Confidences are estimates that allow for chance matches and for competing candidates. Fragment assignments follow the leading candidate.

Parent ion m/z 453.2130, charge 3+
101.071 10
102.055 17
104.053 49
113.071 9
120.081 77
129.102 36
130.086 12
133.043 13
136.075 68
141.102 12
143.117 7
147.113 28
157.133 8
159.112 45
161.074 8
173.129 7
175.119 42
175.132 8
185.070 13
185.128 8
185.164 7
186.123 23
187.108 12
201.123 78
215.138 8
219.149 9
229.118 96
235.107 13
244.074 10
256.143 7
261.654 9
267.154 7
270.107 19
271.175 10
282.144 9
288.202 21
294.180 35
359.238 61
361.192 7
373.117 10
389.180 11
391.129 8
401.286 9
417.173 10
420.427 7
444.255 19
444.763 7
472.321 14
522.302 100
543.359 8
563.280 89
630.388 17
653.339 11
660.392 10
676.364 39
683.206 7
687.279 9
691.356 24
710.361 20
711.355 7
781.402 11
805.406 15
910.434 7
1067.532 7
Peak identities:
m/z 175.119: y1 +R
m/z 288.202: y2 +I
m/z 359.238: y3 +A
m/z 522.302: y4 +Y
m/z 261.654: y4^2
m/z 653.339: y5 +M
m/z 710.361: y6 +G
m/z 781.402: y7 +A
m/z 910.434: y8 +E
m/z 187.108: b2 +SV
m/z 271.175: y2-NH3
m/z 687.279: b7-H2O
m/z 159.112: a2
m/z 373.117: internal C(cam)TE-H2O
m/z 391.129: internal C(cam)TE
m/z 102.055: imm E
m/z 104.053: imm M
m/z 133.043: imm C(cam)
m/z 136.075: imm Y
Plausible peptides:
1. SVC(cam)TEAGMYAIR (prob. 0.99)
Share of listed intensity explained: 38% | Bonds covered: 9 of 11 | Protein: AAA+ ATPase domain-containing protein (AXG93_4324s1190, A0A176W1N3) | Residues: 380-391

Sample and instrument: Biological source: Marchantia polymorpha. Recorded for this sample: run type: fraction series; material: thallus with rhizoids; pooled conditions: Tak-1, Tak-2, Mpfer-1, Mpmri-1; extract: strong cation exchange fractionation; fraction: SCX fraction 6. Proteins were subjected to digestion with trypsin. Acquisition details: instrument Q Exactive Plus, fragmentation HCD.